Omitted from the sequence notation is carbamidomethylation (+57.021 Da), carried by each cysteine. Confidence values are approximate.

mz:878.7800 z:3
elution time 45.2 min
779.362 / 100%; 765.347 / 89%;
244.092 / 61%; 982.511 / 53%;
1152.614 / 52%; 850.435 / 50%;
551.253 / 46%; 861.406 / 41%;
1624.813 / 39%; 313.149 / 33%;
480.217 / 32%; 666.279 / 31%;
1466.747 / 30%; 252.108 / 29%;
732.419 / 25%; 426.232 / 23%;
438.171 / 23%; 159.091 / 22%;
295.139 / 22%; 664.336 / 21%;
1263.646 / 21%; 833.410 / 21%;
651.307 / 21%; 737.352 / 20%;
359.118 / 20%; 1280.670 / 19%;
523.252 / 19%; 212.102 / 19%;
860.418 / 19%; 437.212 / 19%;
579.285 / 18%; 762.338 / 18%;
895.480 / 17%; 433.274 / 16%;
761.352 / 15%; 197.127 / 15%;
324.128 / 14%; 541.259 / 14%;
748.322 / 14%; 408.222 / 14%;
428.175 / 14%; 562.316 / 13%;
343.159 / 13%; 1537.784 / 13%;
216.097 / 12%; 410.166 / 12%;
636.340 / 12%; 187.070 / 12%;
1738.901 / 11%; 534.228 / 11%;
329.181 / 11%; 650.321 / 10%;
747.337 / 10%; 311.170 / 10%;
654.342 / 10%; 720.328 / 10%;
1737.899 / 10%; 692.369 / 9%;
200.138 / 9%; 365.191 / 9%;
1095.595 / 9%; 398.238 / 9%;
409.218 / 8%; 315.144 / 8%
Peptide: GGEIDPNTLISAWQGISYGIESAKK
Confidence in the match: 0.99
Modified residues: none
Chemical formula: C117H184N30O39
Calculated mass: 2633.3337 Da
Intensity explained: 38%
Cleavages seen: 13 of 24
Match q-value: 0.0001
Protein match: beta-N-acetylhexosaminidase (Fjoh_4808, A5FAG5)
Species: Flavobacterium johnsoniae
Neutral mass: 2633.318 Da
Order taken from the database: G1-E3, I4-L9, G19-I20, S22-K25
Annotated peaks: y4+ 433.274 | y5+ 562.316 | y7+ 732.419 | y8+ 895.480 | y9+ 982.511 | y10+ 1095.595 | y11+ 1152.614 | y12+ 1280.670 | y13+ 1466.747 | y14+ 1537.784 | y15+ 1624.813 | y16+ 1737.899 | b3+ 244.092 | y12-NH3+ 1263.646 | a3+ 216.097 | internal PNT-H2O 295.139 | internal NTL-H2O 311.170 | internal PNT 313.149 | internal NTL 329.181 | internal PNTL 426.232 | internal DPNT 428.175 | W immonium 159.091 | y16+ iso1 1738.901

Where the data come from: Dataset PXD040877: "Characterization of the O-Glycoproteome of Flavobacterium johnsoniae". Sample origin: Flavobacterium johnsoniae UW101. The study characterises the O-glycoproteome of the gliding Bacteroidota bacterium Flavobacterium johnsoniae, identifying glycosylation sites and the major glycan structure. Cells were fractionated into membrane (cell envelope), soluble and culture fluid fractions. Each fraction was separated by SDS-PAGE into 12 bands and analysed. Sample details: strain: UW101; material: soluble fraction; extract: SDS-PAGE gel bands, trypsin digest. The digestion used trypsin. Instrument: Orbitrap Fusion Lumos.